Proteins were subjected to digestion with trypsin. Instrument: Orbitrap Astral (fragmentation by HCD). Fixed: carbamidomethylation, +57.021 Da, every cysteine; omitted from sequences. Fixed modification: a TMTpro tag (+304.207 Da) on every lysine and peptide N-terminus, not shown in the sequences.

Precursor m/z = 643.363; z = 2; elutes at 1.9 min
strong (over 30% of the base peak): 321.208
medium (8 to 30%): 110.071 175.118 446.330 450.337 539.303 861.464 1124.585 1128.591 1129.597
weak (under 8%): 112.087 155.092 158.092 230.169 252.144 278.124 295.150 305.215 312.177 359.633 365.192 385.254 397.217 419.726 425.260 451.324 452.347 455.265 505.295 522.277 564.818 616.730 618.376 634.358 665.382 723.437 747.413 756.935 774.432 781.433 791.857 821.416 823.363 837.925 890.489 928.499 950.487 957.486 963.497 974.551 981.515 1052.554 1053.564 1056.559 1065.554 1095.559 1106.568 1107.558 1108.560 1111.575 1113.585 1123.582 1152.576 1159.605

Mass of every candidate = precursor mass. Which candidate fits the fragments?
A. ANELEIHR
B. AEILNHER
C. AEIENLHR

C
The number of matched b and y ions is 5 for A, 4 for B and 10 for C.

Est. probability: 0.99
Fragment assignments: y(1) 175.12, y(2) 312.18, y(3) 425.26, y(4) 539.30, y(6) 781.43, b(2) 505.30, b(3) 618.38, b(4) 747.41, b(5) 861.46, b(6) 974.55, y(1)-NH3 158.09, y(2)-NH3 295.15, y(4)-NH3 522.28, parent-H2O 2+ 634.36, int. NLH 365.19, Imm-H 110.07, Imm-R-NH3 112.09, whole tag 305.22